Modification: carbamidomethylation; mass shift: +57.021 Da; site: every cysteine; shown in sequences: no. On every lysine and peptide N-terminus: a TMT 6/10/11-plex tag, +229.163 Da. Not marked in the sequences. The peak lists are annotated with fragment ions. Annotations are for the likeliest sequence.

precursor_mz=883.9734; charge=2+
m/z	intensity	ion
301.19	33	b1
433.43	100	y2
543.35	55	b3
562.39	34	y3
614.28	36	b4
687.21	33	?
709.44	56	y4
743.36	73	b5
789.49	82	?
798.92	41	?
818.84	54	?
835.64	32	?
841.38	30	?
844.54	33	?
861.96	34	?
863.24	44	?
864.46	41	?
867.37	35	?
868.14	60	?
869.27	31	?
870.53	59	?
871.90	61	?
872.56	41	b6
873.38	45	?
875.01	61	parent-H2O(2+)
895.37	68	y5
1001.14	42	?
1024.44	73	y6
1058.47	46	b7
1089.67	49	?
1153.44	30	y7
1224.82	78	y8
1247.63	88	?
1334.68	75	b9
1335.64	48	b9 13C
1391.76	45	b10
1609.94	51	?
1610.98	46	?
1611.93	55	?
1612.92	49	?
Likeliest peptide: ALEAEEWFEGK, probability 99%
Elemental formula: C76[13C]8H125N15[15N]2O24
Theoretical neutral mass: 1765.9292 Da
Mass error: +1.7 ppm
Bond coverage: 9 of 10
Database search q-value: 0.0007
Source protein: Coronin-1C (CORO1C, Q9ULV4)
Residues: 371-381
Precursor neutral mass: 1765.932 Da
Peptide ends: one end was not made by the enzyme
Residues the ladder does not order: L2-E3

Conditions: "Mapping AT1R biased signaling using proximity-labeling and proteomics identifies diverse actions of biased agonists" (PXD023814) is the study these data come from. The sample comes from Homo sapiens. The study maps proteins near the angiotensin II type 1 receptor (AT1R) after stimulation with six ligands of different bias (full agonist, partial agonist, G protein-biased and beta-arrestin-biased agonists) at 90 s, 10 min and 60 min, using APEX peroxidase proximity labeling in receptor-overexpressing cells. Biotinylated proteins were enriched and quantified by multiplexed TMT proteomics, with four independent experiments per time point. Recorded for this sample: material: cells (streptavidin-enriched proximity-labeled proteins); genotype: doxycycline-inducible AT1R-APEX overexpression; extract: biotin-streptavidin enrichment; method: TMT multiplexed labeling, Orbitrap. Peptides were generated by digestion with trypsin. Fragmentation = CID. Low-resolution MS/MS; allow 0.5 m/z on fragment masses.